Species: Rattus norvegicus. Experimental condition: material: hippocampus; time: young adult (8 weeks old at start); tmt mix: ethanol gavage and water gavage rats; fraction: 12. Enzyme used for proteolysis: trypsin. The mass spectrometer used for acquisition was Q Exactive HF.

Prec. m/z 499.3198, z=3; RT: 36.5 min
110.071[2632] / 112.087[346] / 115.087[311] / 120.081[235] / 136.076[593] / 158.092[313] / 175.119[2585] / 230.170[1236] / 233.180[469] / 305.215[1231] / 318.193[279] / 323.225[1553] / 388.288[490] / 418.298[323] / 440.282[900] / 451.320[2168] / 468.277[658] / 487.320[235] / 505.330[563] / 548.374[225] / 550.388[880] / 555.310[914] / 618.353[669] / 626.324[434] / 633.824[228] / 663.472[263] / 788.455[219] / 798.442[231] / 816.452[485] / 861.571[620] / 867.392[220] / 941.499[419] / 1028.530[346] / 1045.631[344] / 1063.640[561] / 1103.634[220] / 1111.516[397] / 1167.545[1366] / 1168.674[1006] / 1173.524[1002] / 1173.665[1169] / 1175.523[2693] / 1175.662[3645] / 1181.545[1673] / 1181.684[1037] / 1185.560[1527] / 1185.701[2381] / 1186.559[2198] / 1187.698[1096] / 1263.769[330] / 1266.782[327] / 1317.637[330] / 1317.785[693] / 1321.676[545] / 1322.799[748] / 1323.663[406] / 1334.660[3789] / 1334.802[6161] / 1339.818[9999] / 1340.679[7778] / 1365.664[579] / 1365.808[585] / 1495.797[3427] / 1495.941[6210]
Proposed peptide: (+304.21)-SSRPTIVK(+304.21)
Probability correct: 90%
PTMs: a TMTpro tag on the N-terminus and a TMTpro tag on K8
Calculated monoisotopic mass: 1494.9379 Da
Error: -0.2 ppm
Explained intensity: 15%
Bonds covered: 4 of 7
From protein: Short transient receptor potential channel 1 (rCG_25837, A6I263)
Neutral mass: 1494.938 Da
Peaks accounted for: y(1) 451.320, y(2) 550.388, y(3) 663.472, y(5) 861.571, b(3)++ 318.193, b(7) 1045.631, b(3)-NH3 618.353, b(5)-NH3 816.452, precursor 1495.941, imm. R-NH3 112.087, tag ion 305.215